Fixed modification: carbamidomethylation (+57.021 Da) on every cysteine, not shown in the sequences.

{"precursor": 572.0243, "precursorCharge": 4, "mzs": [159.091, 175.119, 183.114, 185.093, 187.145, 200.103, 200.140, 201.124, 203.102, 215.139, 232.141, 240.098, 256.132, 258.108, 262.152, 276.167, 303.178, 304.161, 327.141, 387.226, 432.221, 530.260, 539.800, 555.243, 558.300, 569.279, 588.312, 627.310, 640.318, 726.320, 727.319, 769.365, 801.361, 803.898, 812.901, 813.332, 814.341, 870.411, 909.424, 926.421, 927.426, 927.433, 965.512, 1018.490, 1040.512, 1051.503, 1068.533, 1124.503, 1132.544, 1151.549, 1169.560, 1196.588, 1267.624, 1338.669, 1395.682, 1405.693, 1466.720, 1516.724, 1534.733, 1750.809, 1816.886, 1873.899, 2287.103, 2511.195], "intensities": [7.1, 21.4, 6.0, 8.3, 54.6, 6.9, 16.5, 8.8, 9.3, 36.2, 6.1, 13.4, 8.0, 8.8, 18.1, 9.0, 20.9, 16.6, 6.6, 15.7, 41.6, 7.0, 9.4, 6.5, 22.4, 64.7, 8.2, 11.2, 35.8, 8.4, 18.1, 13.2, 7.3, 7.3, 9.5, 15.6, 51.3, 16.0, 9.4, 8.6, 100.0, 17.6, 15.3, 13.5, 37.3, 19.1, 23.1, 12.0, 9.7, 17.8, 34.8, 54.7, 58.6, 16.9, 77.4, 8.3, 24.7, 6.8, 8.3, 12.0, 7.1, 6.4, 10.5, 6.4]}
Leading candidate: TTAAGAGMGTAGAAGAPGMRPPEER
Estimated confidence: 0.99
Lower-ranked matches: none
Chemical formula: C92H153N31O33S2; Calculated monoisotopic mass: 2284.0688 Da; Explained intensity: 31%; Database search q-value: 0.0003; Protein: PRC-barrel domain protein (SRIMR7_11620, A0ABY3YY85); Protein positions: 119-143
Fragment ions:
1395.682	y14
1267.624	y12
1196.588	y11
1466.720	y15
1068.533	y9
175.119	y1
1051.503	y9-NH3
1338.669	y13
304.161	y2
627.310	y5
812.901	y17++
203.102	b2
185.093	b2-H2O
256.132	b3-H2O
801.361	b10-H2O
803.898	y17-H2O++
530.260	b7
200.103	AAG internal

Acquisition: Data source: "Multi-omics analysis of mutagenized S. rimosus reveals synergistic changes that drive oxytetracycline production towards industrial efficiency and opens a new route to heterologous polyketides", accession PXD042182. The sample analysed here came from Streptomyces rimosus subsp. rimosus. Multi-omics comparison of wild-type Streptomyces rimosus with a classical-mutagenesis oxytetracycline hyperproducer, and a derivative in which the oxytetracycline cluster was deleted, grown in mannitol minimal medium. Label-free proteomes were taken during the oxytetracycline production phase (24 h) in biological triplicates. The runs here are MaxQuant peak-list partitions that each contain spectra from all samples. Conditions of this sample: material: cells. Digest: trypsin. Mass spectrometer: Q Exactive HF. The software merged each recognised isotope cluster into one peak at charge 1.